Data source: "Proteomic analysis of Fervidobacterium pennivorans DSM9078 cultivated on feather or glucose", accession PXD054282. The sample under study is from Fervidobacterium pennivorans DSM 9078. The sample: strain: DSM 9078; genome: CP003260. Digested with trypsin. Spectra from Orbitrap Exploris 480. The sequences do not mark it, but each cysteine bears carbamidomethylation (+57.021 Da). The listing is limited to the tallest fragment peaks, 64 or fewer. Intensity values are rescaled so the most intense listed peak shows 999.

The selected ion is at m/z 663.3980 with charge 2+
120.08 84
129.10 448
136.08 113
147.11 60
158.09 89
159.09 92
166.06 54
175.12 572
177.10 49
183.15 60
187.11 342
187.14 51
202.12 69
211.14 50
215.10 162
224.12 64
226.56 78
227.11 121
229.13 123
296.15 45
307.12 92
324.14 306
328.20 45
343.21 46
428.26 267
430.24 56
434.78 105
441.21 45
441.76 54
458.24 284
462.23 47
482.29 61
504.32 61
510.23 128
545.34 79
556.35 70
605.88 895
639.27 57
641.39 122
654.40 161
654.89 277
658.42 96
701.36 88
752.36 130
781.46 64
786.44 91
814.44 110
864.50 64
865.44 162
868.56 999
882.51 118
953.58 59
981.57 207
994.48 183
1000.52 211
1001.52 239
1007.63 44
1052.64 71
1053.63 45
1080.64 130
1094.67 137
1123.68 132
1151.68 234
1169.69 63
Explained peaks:
y_1-NH3: 158.09
y_1: 175.12
int PI-CO: 183.15
a_2: 187.11
int PI: 211.14
b_2: 215.10
y_2-NH3: 229.13
y_3-NH3: 328.20
int VSR: 343.21
a_4: 430.24
y_8++: 434.78
b_4-NH3: 441.21
b_8++: 441.76
b_4: 458.24
b_9-H2O++: 482.29
y_9-NH3++: 504.32
y_5: 545.34
y_10++: 556.35
y_11++: 605.88
p-NH3++: 654.89
y_6: 658.42
b_8-H2O: 864.50
y_8: 868.56
b_8: 882.51
a_9: 953.58
b_9: 981.57
y_9-NH3: 1007.63
a_10: 1052.64
b_10: 1080.64
y_10-NH3: 1094.67
a_11: 1123.68
b_11: 1151.68
Match: DVSRPIITVVAR (0.50); or DVSRPLITVVAR (0.50)
I/L variants: identical fragment masses.
Neutral mass: 1324.781 Da